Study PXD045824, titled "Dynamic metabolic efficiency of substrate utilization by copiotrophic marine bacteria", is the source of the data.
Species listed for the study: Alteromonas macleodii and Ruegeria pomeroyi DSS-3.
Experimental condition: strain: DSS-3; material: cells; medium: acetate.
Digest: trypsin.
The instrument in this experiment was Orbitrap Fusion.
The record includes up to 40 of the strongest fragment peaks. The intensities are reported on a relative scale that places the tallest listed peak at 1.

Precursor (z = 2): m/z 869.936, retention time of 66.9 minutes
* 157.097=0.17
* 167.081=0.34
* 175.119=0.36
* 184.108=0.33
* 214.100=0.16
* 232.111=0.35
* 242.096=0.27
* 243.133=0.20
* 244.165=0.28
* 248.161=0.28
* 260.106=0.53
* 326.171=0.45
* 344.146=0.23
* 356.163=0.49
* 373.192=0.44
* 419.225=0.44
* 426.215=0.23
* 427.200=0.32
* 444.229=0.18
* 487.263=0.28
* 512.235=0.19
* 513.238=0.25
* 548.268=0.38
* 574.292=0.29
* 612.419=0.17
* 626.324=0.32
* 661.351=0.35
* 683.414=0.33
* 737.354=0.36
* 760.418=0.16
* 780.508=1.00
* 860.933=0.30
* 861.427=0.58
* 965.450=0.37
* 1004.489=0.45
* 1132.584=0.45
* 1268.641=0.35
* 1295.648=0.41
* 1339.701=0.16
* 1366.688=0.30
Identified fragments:
  248.16 y2
  419.23 y4
  548.27 y5
  661.35 y6
  760.42 y7
  1004.49 y9
  1132.58 y10
  1295.65 y11
  1366.69 y12
  260.11 b2
  373.19 b3
  444.23 b4
  242.10 b2-H2O
  356.16 b3-NH3
  426.22 b4-H2O
  427.20 b4-NH3
  737.35 b13-H2O²⁺
  232.11 a2
  860.93 p-H2O²⁺
  861.43 p-NH3²⁺
  243.13 internal-IE
  344.15 internal-DEV
Suggested sequence: QMLAYKDEVIEGNTK
Reliability: 0.99
PTMs: none
Theoretical neutral mass: 1737.8607 Da
Backbone bonds with an ion: 10 of 14
Taxon: Ruegeria pomeroyi
Neutral mass: 1737.857 Da